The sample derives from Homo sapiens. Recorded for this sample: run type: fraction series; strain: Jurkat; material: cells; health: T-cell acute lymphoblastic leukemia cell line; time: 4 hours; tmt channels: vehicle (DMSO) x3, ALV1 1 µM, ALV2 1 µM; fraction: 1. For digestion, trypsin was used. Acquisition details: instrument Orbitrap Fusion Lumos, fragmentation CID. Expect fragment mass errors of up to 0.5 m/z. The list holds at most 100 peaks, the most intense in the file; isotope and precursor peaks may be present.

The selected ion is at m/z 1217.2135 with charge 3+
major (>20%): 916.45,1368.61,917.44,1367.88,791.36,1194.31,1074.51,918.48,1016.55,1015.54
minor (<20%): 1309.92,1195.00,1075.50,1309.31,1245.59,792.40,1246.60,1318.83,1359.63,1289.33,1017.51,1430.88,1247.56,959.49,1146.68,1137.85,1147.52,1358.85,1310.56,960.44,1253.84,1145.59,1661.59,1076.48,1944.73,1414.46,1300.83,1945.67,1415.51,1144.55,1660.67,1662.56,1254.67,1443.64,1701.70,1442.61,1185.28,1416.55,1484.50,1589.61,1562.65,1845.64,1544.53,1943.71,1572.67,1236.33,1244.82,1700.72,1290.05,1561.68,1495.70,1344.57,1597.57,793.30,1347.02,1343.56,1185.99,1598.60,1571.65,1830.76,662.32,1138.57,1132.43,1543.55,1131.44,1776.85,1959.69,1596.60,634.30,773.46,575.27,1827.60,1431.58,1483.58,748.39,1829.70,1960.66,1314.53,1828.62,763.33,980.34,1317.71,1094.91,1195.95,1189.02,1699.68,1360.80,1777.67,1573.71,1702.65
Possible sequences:
1) (+229.16)-ESESEPADPGDVEEEEMDSITEVPANC(+57.02)SVLR	99%
Chemical formula: C146[13C]4H238N37[15N]O63S2 | Error: +1.4 ppm | Explained intensity: 52% | Bond coverage: 11 of 30 | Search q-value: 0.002 | Order not shown by the fragments: E1-E5, P6-A7, P9-D11, E15-S19, P24-R31
Explained peaks:
916.45  y8+
917.44  y8+ iso1
1367.88  b23++
791.36  b5+
1194.31  b20-H2O++
1074.51  b8+
1015.54  y9+
1075.50  b8+ iso1
1309.31  b22-H2O++
1245.59  y11+
792.40  b5+ iso1
1246.60  y11+ iso1
959.49  b7+
1146.68  b19++
1144.55  y10+
1442.61  b12+
1700.72  b14+
1344.57  b11+ iso1
1343.56  b11+